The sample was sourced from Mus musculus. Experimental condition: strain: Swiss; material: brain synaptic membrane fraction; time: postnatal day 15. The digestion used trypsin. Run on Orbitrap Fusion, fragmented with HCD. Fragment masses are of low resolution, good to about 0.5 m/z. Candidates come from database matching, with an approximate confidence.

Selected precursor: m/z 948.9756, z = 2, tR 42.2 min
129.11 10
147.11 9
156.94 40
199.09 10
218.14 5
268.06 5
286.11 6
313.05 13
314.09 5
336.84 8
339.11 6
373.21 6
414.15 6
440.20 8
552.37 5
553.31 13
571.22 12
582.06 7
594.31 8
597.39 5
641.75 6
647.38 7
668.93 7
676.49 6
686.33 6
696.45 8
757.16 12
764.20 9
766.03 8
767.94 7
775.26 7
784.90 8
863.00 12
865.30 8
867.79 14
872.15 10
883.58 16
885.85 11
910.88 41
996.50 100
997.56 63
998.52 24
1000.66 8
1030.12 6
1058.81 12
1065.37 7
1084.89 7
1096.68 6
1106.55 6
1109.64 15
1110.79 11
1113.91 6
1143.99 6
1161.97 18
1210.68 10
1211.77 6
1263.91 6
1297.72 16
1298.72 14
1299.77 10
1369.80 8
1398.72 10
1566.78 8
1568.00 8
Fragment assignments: 313.05 [b4-H2O] | 686.33 [y7] | 996.50 [y11] | 997.56 [y11 13C] | 998.52 [b11] | 1109.64 [y12] | 1110.79 [y12 13C] | 1210.68 [y13] | 1211.77 [y13 13C] | 1297.72 [y14] | 1298.72 [y14 13C] | 1398.72 [y15] | 1566.78 [y17]
Candidate peptides:
- GGSEPATSTLPAAAAATNGPR (0.90)
Modifications: none
Formula: C78H129N25O30
Error: +1.5 ppm
Matched intensity: 38%
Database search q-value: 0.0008
Protein match: Ras-related protein Rab-26 (Rab26, Q504M8)
Precursor neutral mass: 1895.937 Da
Residues whose order the peaks leave open: G1-E4, P5-A6, A15-R21